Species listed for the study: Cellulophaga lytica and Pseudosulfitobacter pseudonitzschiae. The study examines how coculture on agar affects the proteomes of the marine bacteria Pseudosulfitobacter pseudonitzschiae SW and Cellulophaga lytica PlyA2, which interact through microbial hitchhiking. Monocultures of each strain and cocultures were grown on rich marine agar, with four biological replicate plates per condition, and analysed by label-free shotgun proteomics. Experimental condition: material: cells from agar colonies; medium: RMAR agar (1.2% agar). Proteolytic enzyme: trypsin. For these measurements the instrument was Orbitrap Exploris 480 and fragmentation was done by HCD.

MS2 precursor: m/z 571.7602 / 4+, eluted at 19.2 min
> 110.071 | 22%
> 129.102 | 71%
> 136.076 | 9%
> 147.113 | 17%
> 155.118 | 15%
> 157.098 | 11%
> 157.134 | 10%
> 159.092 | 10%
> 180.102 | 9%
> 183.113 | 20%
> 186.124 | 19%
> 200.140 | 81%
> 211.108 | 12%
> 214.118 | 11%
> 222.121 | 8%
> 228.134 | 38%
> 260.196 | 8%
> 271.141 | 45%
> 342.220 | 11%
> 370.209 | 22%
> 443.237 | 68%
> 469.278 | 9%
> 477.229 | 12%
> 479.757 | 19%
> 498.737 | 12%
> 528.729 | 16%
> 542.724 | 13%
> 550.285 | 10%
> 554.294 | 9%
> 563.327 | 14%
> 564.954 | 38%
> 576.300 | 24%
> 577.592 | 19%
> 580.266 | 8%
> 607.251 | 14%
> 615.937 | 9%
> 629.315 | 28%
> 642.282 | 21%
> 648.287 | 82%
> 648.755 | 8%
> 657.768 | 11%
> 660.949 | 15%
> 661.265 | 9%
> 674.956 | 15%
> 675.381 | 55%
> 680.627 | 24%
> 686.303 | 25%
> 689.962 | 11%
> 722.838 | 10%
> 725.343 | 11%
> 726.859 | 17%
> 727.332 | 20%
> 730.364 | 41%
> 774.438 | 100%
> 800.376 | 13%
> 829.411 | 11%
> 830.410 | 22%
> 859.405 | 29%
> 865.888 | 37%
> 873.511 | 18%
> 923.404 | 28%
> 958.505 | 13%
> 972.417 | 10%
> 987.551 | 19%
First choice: NLNPDGNDREYHETWPNGR 99%
Modifications: none
Molecular formula: C96H138N32O34
Theoretical neutral mass: 2283.0053 Da
Precursor mass error: +2.8 ppm
Share of listed intensity explained: 39%
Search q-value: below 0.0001
Source protein: Peptidase M14 carboxypeptidase A (Celly_0132, F0RG07)
Position in protein: 191-209
Annotated peaks:
110.071 immonium H
136.076 immonium Y
159.092 immonium W
200.140 a2
211.108 b2-NH3
222.121 y4(2+)
228.134 b2
443.237 y4
577.592 y14(3+)
580.266 y9(2+)
615.937 y15(3+)
629.315 y5
648.287 y16(3+)
686.303 y17(3+)
722.838 y11(2+)
730.364 y6
859.405 y7
865.888 y14(2+)
923.404 y15(2+)
Probable co-eluting peptide: GVNVVVVNDTK (2+), giving y1 147.113, b2 157.098, b3 271.141, b4 370.209, b5 469.278, y4 477.229, y5 576.300, y7 774.438, y8 873.511, y9 987.551